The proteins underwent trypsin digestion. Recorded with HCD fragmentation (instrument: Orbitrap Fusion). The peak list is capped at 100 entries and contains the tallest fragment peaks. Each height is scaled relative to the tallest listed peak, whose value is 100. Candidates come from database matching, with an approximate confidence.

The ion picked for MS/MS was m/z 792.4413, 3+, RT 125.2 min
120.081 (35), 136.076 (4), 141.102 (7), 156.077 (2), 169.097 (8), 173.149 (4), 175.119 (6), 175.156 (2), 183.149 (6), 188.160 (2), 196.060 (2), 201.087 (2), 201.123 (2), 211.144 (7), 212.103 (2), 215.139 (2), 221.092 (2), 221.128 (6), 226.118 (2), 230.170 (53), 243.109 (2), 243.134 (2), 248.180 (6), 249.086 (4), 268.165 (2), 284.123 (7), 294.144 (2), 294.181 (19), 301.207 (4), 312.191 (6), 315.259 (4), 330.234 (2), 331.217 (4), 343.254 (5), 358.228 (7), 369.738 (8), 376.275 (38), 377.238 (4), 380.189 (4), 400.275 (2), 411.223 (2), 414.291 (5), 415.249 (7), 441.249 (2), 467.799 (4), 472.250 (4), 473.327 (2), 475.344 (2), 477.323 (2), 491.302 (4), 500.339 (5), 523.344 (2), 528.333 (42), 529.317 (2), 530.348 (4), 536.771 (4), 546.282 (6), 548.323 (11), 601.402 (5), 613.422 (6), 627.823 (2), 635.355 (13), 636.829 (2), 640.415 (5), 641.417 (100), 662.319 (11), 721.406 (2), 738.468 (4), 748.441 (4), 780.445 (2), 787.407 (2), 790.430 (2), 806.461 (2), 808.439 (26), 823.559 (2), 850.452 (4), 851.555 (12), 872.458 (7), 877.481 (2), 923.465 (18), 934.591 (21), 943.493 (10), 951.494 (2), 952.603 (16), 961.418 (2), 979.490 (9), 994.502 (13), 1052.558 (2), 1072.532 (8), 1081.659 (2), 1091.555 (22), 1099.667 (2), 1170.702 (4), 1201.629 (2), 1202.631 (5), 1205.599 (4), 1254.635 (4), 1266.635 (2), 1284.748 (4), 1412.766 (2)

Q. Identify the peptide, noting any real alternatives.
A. (tmt)-TSDEPLAEVTILELSGDK(tmt)
Confidence in the match: very likely

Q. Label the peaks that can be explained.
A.
230.170 tag ion
331.217 b1
376.275 y1
491.302 y2
548.323 y3
635.355 y4
662.319 b4
748.441 y5
872.458 b6
877.481 y6
943.493 b7
1072.532 b8
1254.635 b10-H2O

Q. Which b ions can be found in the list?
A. b1, b4, b6, b7 and b8.

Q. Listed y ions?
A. y1, y2, y3, y4, y5 and y6.

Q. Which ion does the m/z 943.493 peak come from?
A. The ion b7 accounts for m/z 943.493: the first 7 residues (TSDEPLA), charge 1+.